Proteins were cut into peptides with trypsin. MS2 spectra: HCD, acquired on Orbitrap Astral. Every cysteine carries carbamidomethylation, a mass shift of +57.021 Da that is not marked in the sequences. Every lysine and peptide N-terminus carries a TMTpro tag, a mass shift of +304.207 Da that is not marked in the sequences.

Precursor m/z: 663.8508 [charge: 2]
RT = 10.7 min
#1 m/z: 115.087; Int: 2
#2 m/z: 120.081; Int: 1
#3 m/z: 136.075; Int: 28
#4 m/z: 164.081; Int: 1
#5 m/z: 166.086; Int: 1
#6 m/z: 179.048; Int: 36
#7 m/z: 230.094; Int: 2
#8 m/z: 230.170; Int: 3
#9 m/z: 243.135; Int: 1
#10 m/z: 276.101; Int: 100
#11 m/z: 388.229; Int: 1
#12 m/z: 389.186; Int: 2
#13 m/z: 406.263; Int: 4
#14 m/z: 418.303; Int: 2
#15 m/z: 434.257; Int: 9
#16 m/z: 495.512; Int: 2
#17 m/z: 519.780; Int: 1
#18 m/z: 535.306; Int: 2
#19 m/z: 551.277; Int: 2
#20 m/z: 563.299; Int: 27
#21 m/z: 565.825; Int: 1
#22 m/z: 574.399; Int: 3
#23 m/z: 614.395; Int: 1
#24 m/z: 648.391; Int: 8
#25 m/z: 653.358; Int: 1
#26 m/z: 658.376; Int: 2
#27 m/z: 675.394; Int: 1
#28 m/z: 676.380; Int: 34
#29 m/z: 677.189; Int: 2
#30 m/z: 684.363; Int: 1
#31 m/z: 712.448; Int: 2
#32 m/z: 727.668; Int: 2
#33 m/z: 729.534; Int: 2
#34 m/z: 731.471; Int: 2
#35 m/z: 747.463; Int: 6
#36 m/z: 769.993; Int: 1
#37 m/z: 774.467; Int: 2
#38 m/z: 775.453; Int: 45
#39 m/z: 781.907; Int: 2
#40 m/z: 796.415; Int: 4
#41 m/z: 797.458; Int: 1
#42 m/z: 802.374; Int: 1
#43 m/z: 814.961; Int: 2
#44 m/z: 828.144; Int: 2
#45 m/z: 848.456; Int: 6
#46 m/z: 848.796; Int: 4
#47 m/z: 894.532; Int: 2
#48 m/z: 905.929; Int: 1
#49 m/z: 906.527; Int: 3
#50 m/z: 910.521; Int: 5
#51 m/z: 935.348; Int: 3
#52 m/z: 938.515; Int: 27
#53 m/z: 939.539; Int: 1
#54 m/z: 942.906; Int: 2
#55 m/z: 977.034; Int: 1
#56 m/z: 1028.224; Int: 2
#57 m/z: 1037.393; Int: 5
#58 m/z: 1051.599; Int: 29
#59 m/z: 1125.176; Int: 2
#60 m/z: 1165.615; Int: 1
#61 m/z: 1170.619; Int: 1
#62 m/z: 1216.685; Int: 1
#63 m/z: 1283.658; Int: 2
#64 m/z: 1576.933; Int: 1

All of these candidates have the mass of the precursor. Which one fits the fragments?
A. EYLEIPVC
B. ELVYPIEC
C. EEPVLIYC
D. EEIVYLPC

D: EEIVYLPC. In terms of matched b and y ions, the counts are 2 for A, 3 for B, 3 for C and 9 for D.

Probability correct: 0.99
Assigned peaks:
ion	m/z
y1	179.048
y2	276.101
y3	389.186
b1	434.257
b2	563.299
b3	676.380
b4	775.453
b5	938.515
b6	1051.599
b3-H2O	658.376
a1	406.263
a2	535.306
a3	648.391
a5	910.521
internal EI	243.135
imm. Y	136.075